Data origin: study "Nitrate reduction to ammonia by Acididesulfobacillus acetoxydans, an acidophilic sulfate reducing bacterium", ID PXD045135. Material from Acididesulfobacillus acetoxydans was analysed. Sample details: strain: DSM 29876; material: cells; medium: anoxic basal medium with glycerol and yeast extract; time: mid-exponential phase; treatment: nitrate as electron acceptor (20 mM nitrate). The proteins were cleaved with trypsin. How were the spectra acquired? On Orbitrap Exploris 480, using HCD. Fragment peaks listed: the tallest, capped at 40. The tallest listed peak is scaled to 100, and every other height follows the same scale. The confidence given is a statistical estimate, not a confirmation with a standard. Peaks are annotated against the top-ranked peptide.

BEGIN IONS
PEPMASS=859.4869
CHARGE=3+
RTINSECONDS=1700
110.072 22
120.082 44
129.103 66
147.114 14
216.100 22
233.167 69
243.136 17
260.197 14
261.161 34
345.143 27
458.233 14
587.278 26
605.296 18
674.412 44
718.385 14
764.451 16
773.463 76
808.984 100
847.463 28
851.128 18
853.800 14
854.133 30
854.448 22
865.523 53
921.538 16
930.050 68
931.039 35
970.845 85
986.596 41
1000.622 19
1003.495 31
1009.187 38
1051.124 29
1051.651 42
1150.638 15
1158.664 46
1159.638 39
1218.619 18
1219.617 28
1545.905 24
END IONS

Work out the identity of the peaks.
808.984: y15²⁺
773.463: y14²⁺
233.167: a2
930.050: y17²⁺
129.103: y1-H2O
865.523: y16²⁺
1158.664: y21²⁺
120.082: imm. F
674.412: y12²⁺
986.596: y18²⁺
261.161: b2
1051.124: y19²⁺
345.143: internal SQE
587.278: b5-H2O
1545.905: y14
110.072: imm. H
216.100: internal SQ
1000.622: y9
605.296: b5
243.136: internal EL
764.451: y14-H2O²⁺
921.538: y17-NH3²⁺
1150.638: b21-NH3²⁺
147.114: y1
260.197: y2
718.385: b6

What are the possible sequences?
IFSQELEIAPTPLHNKGTVLQLK (0.99)

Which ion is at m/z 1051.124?
The peak at m/z 1051.124 is the ion y19²⁺, which here means the last 19 residues (ELEIAPTPLHNKGTVLQLK), charge 2+.

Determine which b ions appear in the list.
b2, b5 and b6.